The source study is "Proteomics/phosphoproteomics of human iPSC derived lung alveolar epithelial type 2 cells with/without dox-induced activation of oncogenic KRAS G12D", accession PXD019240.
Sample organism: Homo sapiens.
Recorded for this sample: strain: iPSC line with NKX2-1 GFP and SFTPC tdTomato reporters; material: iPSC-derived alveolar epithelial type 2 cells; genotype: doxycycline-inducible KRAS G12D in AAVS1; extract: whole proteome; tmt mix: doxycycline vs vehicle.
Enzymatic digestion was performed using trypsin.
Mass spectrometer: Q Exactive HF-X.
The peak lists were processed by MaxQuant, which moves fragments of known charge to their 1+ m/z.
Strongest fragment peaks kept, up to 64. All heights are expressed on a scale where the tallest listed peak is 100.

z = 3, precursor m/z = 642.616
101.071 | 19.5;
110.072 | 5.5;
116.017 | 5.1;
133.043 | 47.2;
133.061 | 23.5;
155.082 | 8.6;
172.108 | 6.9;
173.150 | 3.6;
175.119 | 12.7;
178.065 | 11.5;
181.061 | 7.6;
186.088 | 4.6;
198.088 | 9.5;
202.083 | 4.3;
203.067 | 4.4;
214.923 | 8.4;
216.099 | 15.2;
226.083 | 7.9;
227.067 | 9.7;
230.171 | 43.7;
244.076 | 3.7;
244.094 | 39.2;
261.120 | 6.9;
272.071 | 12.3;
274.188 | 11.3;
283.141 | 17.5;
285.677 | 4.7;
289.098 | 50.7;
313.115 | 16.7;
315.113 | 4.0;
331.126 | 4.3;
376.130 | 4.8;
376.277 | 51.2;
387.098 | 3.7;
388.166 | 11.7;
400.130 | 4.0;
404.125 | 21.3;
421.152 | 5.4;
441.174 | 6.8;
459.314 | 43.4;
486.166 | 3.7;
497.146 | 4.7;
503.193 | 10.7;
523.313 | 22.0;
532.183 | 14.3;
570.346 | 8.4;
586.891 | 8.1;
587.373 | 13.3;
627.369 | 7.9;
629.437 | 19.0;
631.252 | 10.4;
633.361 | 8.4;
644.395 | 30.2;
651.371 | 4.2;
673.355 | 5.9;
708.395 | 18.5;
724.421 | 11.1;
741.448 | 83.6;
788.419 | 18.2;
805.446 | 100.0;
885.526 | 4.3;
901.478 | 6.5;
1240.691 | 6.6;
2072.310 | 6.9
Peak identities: 376.277 = y1 +K[TMT6plex]; 523.313 = y2 +M[Oxidation]; 651.371 = y3 +Q; 708.395 = y4 +G; 805.446 = y5 +P; 244.094 = b2 +DQ; 404.125 = b3 +C[Carbamidomethyl]; 532.183 = b4 +Q; 631.252 = b5 +V; 459.314 = y2-CH4SO; 587.373 = y3-CH4SO; 633.361 = y3-H2O; 644.395 = y4-CH4SO; 741.448 = y5-CH4SO; 788.419 = y5-NH3; 901.478 = y6-CH4SO; 226.083 = b2-H2O; 227.067 = b2-NH3; 387.098 = b3-NH3; 216.099 = a2; 376.130 = a3; 283.141 = int(PGQ); 313.115 = int(DSQ-H2O); 315.113 = int(C[Carbamidomethyl]PG); 331.126 = int(DSQ); 388.166 = int(C[Carbamidomethyl]QV); 503.193 = int(C[Carbamidomethyl]QVD); 101.071 = imm Q; 133.043 = imm C(cam); 230.171 = tag ion
ID: DQC[Carbamidomethyl]QVDSQC[Carbamidomethyl]PGQM[Oxidation]K[TMT6plex]
Estimated confidence: high
Other possibilities: n/a
Formula: C72[13C]4H125N22[15N]O29S3; Monoisotopic mass: 1924.8280 Da; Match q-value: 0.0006; Observed mass: 1924.826 Da; Order taken from the database: D1-Q2, D6-C9